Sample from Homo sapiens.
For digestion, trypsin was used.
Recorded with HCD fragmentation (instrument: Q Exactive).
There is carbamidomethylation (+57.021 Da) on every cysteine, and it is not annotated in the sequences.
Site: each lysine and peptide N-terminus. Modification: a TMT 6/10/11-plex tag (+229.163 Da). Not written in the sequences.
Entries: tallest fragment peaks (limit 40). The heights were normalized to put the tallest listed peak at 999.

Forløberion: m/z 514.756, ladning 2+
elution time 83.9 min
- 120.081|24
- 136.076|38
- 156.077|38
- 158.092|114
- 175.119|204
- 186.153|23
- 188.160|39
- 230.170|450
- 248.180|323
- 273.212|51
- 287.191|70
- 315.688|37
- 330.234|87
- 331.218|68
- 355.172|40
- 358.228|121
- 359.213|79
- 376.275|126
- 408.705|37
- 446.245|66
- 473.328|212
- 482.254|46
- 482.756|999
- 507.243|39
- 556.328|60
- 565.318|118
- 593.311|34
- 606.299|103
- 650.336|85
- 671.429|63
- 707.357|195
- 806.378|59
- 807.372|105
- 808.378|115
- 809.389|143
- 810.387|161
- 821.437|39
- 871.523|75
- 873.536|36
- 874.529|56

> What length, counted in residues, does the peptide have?
The peptide is 7 residues long.

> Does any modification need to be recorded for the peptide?
The answer is yes: oxidation on M6.

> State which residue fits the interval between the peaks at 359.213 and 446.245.
Difference 87.032, in line with serine (S) (residue mass 87.032).

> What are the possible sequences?
ESFGGM[Oxidation]R
Match confidence: 99%

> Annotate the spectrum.
175.119: y1
359.213: b1
446.245: b2
593.311: b3
650.336: b4
707.357: b5
158.092: y1-NH3
606.299: y6-CH4SO
331.218: a1
565.318: a3
482.756: p-CH4SO(2+)
120.081: F immonium
230.170: intact tag

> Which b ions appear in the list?
b1, b2, b3, b4 and b5.